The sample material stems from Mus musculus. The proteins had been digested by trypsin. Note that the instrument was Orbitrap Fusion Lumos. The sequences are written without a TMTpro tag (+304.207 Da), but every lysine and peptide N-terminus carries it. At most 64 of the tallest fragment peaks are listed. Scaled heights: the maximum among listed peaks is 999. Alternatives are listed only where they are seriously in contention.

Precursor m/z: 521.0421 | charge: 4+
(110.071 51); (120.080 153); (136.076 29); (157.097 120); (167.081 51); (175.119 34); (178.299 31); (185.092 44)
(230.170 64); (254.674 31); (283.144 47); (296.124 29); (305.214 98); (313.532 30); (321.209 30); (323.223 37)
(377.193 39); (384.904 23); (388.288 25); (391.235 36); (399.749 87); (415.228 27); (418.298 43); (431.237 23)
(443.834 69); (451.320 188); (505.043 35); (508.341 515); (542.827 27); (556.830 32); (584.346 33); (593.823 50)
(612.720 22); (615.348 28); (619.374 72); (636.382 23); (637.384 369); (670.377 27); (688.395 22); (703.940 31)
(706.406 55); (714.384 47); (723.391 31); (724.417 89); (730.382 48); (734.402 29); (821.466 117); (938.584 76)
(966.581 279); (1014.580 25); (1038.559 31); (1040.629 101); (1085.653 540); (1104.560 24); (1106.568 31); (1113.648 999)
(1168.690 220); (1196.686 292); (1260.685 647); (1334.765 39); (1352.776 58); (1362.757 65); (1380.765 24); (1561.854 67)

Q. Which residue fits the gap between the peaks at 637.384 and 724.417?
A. Gap 87.033: serine (S), residue mass 87.032.

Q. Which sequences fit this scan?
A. LSHRPAFM[+15.9949]PSEGK (0.99)

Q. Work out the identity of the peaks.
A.
110.071	imm. H
120.080	imm. F
157.097	int PS-CO
167.081	int PS-H2O
185.092	int PS
254.674	y2++
305.214	cleaved tag
391.235	b4-NH3++
399.749	b4++
418.298	b1
451.320	y1
505.043	prec-CH4SO++++
508.341	y2
619.374	y3-H2O
637.384	y3
706.406	y4-H2O
724.417	y4
821.466	y5
938.584	a6
966.581	b6
1085.653	a7
1113.648	b7
1196.686	b8-CH4SO
1260.685	b8
1380.765	b10-CH4SO

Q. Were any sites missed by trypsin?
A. It has none.

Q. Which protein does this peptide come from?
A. Alpha-actinin-3 (Actn3, O88990), residues 360 to 372.

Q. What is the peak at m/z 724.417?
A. At m/z 724.417: y4, corresponding to the last 4 residues (SEGK), charge 1+.